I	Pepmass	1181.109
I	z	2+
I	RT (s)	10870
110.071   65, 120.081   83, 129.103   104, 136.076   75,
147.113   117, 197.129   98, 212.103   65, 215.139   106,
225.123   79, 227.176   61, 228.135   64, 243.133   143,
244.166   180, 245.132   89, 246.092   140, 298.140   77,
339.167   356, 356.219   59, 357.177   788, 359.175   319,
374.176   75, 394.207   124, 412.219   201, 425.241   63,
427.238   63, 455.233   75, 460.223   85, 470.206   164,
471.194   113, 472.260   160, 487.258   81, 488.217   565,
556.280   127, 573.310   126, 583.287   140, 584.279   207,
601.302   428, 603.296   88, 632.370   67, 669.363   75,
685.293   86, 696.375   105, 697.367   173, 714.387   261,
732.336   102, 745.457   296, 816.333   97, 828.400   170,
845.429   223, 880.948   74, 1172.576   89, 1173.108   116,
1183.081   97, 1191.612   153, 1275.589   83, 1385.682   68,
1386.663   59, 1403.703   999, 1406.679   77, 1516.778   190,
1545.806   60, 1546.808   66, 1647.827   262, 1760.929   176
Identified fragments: y1 +K (147.113), y5 (632.370), y6 +L (745.457), y10 (1191.612), y12 +PD (1403.703), y13 +L (1516.778), y14 +M (1647.827), y15 +I (1760.929), y15^2 (880.948), b2 +EL (243.133), b3 +N (357.177), b4 +M (488.217), b5 +I (601.302), b6 +I (714.387), b7 +M (845.429), y1-H2O (129.103), y12-H2O (1385.682), y12-NH3 (1386.663), b2-H2O (225.123), b3-H2O (339.167), b4-H2O (470.206), b4-NH3 (471.194), b5-H2O (583.287), b5-NH3 (584.279), b6-H2O (696.375), b6-NH3 (697.367), b7-NH3 (828.400), a2 (215.139), a4 (460.223), a5 (573.310), precursor-NH3^2 (1172.576), II internal (227.176), LN internal (228.135), MI internal (245.132), NM internal (246.092), LNM internal (359.175), LNMI internal (472.260)
Peptide matches:
- ELNMIIMLPDETTDLRTVEK (prob. 0.99)
Modifications: none; Theoretical neutral mass: 2360.1967 Da; Protein match: Serpin B6 (SERPINB6, P35237); Organism: Homo sapiens

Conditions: The material is from Homo sapiens. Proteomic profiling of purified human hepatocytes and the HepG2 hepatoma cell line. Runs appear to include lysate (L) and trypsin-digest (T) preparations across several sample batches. Sample conditions: method: Q Exactive, LC-MS/MS. Proteins were proteolysed with trypsin. The fragmentation method was HCD.